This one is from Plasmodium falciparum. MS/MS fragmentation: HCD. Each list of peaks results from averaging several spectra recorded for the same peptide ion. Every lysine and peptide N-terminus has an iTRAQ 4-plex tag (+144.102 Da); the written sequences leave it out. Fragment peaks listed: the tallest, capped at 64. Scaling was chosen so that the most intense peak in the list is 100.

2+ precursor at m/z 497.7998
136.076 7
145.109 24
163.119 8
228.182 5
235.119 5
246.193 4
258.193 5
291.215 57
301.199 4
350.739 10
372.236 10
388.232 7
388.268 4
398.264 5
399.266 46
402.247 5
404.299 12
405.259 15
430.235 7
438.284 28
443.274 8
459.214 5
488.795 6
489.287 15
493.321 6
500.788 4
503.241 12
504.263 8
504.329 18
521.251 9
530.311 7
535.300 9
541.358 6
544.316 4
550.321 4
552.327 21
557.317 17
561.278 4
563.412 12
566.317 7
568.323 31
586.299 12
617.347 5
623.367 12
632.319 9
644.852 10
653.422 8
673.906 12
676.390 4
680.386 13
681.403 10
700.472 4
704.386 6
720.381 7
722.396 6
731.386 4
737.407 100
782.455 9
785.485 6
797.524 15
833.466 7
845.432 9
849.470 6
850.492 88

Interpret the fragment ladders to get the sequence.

Given a precursor m/z of 497.7998 and a charge of 2+, the neutral mass equals 993.585 Da.

y series, C-terminal residue first, counted from water plus a proton (19.018):
y1 291.215: +272.197 = K(+144.10)
y2 438.284: +147.069 = F
y3 552.327: +114.043 = N
y4 623.367: +71.040 = A
y5 680.386: +57.019 = G
y6 737.407: +57.021 = G
Remaining mass between the last y ion and MH+: 257.19 = L/I with the terminal +144.10

From the N-terminus, the b series, with one proton (1.007) as its origin:
b1 258.193: +257.186 = L/I with the terminal +144.10
b? 372.236: +114.043 = possibly N, or G + G
b? 443.274: +71.038 = A
b? 557.317: +114.043 = N
b? 704.386: +147.069 = F
Final b -> MH+ less water: 272.20 = K(+144.10)

IGGANFK matches; calculated mass 993.585 Da. Note that the steps do not separate L from I.

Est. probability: 99%
Matched peaks:
145.109 cleaved tag
258.193 b1
291.215 y1
372.236 b3
438.284 y2
443.274 b4
488.795 prec-H2O 2+
489.287 prec-NH3 2+
535.300 y3-NH3
552.327 y3
557.317 b5
623.367 y4
676.390 a6
680.386 y5
704.386 b6
720.381 y6-NH3
737.407 y6